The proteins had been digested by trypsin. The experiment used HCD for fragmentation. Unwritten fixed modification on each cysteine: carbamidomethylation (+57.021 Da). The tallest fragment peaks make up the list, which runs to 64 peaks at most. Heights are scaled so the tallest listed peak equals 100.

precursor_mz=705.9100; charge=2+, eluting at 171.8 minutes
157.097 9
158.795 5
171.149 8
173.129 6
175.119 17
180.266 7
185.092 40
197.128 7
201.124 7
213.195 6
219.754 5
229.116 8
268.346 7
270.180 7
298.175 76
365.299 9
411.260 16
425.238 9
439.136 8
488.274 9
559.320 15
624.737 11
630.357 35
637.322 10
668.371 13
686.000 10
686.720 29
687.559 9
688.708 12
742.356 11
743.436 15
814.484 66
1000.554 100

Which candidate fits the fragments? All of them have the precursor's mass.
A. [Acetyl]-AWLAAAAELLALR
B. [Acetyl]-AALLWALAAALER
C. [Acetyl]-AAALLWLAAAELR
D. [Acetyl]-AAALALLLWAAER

B
How many b and y ions match? 1 for A, 11 for B, 7 for C and 2 for D.

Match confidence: high, 99%
Explained peaks: 1000.554: y9 | 298.175: b3 | 814.484: y8 | 185.092: b2 | 630.357: y6 | 175.119: y1 | 411.260: b4 | 559.320: y5 | 743.436: y7 | 668.371: b6 | 157.097: a2 | 488.274: y4 | 270.180: a3